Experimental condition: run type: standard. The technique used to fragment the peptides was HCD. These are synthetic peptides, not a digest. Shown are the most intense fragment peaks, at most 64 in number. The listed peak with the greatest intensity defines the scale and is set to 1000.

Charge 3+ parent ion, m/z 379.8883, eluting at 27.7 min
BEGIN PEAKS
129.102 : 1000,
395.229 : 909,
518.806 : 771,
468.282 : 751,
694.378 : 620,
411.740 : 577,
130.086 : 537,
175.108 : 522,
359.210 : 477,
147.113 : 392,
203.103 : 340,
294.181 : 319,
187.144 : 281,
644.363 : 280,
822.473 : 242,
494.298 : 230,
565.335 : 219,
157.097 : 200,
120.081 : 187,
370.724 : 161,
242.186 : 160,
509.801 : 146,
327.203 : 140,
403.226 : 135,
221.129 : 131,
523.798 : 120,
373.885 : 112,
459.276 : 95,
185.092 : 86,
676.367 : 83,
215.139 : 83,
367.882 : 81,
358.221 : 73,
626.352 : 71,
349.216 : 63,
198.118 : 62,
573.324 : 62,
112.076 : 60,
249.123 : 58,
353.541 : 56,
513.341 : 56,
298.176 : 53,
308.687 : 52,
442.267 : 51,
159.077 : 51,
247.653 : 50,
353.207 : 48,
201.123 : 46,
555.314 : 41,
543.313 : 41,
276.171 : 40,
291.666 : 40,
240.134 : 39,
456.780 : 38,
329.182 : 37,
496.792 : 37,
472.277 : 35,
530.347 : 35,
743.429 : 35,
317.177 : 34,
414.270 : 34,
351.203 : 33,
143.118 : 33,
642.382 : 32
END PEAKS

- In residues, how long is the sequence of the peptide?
  Peptide length = 10 residues.

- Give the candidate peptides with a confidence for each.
  - TTLKEAVTFK (near certain, 99%)

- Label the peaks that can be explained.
  y(1) +K	147.113
y(2) +F	294.181
y(3) +T	395.229
y(3)++	198.118
y(4) +V	494.298
y(4)++	247.653
y(5) +A	565.335
y(6) +E	694.378
y(7) +K	822.473
y(7)++	411.740
y(8)++ +L	468.282
y(9)++ +T	518.806
b(2) +TT	203.103
b(5) +LKE	573.324
b(6) +A	644.363
b(7) +V	743.429
y(1)-H2O	129.102
y(1)-NH3	130.086
y(2)-H2O	276.171
y(6)-H2O	676.367
y(7)-NH3++	403.226
y(8)-H2O++	459.276
y(9)-H2O++	509.801
b(2)-H2O	185.092
b(3)-H2O	298.176
b(5)-H2O	555.314
b(6)-H2O	626.352
a(2)	175.108
p-H2O+++	373.885
internal TL-CO	187.144
internal VT	201.123
internal TL	215.139
internal TF-CO	221.129
internal LK	242.186
internal TF	249.123
internal KEA	329.182
internal LKEA	442.267
internal TLKE	472.277
immonium F	120.081

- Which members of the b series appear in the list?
  b2, b5, b6 and b7.

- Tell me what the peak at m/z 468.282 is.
  The ion at m/z 468.282 is y(8)++, corresponding to the last 8 residues (LKEAVTFK), charge 2+.